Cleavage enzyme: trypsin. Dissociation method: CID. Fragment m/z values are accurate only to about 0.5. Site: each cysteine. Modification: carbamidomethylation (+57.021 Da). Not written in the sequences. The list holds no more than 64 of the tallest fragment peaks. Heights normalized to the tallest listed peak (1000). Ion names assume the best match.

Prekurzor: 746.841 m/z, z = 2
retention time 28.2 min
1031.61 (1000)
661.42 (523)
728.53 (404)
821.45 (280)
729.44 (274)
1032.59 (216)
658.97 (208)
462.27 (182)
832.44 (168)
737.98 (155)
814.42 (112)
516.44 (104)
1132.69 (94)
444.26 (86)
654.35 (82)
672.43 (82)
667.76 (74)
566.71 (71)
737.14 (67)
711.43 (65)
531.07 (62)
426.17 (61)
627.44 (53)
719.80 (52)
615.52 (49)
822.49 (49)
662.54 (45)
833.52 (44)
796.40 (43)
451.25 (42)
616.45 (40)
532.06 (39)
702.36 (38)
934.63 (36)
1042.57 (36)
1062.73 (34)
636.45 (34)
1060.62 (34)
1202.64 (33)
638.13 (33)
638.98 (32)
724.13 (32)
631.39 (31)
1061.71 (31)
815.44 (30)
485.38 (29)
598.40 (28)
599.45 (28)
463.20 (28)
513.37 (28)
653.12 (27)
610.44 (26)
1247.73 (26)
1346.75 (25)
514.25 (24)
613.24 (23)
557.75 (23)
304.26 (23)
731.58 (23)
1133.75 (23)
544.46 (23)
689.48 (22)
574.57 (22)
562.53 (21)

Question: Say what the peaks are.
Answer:
  451.25 y4
  661.42 y6 +PL
  821.45 y7 +C
  934.63 y8 +L
  1031.61 y9 +P
  516.44 y9++
  1132.69 y10 +T
  1247.73 y11 +D
  711.43 y13++ +SS
  462.27 b5
  672.43 b7 +PL
  832.44 b8 +C
  1042.57 b10 +PL
  1202.64 b11 +C
  1346.75 b13 +GS
  658.97 y12-H2O++
  444.26 b5-H2O
  654.35 b7-H2O
  814.42 b8-H2O
  737.98 parent-H2O++
  463.20 b5 13C
  662.54 y6 13C
  815.44 b8-H2O 13C
  822.49 y7 13C
  833.52 b8 13C
  1032.59 y9 13C
  1133.75 y10 13C

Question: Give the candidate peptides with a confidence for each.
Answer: ASSDTPLCPLCGSK (99%)

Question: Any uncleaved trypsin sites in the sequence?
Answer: No.

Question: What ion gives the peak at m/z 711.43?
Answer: The peak at m/z 711.43 is the ion y13++, which here means the last 13 residues (SSDTPLCPLCGSK), charge 2+.

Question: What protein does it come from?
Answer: Uncharacterized protein YdjO (ydjO, O34759), residues 36 to 49.

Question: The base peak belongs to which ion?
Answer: Assignment for m/z 1031.61: y9, i.e. the last 9 residues (PLCPLCGSK), charge 1+.